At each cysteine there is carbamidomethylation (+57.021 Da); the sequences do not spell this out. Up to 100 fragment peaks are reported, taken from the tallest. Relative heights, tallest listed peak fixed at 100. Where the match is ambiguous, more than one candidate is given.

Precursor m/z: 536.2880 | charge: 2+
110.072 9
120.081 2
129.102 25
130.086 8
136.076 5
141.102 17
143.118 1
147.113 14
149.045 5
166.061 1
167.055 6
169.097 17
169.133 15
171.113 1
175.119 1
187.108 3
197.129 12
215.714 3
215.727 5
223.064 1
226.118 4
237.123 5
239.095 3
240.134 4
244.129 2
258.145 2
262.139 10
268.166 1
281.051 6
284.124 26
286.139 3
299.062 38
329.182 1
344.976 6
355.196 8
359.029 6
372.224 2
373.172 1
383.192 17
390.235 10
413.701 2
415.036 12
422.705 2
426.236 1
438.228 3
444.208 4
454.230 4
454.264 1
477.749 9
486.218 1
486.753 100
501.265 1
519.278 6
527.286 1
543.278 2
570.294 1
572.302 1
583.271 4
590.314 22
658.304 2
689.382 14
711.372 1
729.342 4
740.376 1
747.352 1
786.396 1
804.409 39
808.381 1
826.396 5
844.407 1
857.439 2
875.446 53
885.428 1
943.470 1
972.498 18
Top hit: VPADVAEKDK
Chance of being right: 0.99
Modifications: none
Mass error: +0.6 ppm
Backbone bonds with an ion: 9 of 9
Precursor neutral mass: 1070.561 Da
Peptide ends: one end was not made by the enzyme
Residues whose order the peaks leave open: none
Assigned peaks: 147.113 [y1]; 262.139 [y2]; 390.235 [y3]; 519.278 [y4]; 590.314 [y5]; 689.382 [y6]; 804.409 [y7]; 875.446 [y8]; 438.228 [y8^2]; 972.498 [y9]; 486.753 [y9^2]; 197.129 [b2]; 268.166 [b3]; 383.192 [b4]; 129.102 [y1-H2O]; 130.086 [y1-NH3]; 244.129 [y2-H2O]; 372.224 [y3-H2O]; 501.265 [y4-H2O]; 572.302 [y5-H2O]; 786.396 [y7-H2O]; 857.439 [y8-H2O]; 477.749 [y9-H2O^2]; 454.230 [b9-H2O^2]; 169.133 [a2]; 355.196 [a4]; 527.286 [precursor-H2O^2]; 141.102 [int PA-CO]; 143.118 [int VA-CO]; 169.097 [int PA]; 171.113 [int VA]; 240.134 [int EK-H2O]; 258.145 [int EK]; 284.124 [int PAD]; 286.139 [int ADV]; 329.182 [int AEK]; 373.172 [int EKD]; 444.208 [int AEKD]; 583.271 [int PADVAE]

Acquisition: Sample details: organism: microbial mat metagenome (Epsilon- and Gammaproteobacteria); material: filamentous microbial biofilm; setting: shallow-water marine gas vent, about 3 m depth; extract: total protein, Laemmli buffer and urea, in-gel trypsin digest; method: label-free nanoLC-MS/MS, C18, Q Exactive HF, data-dependent acquisition. Digested with trypsin.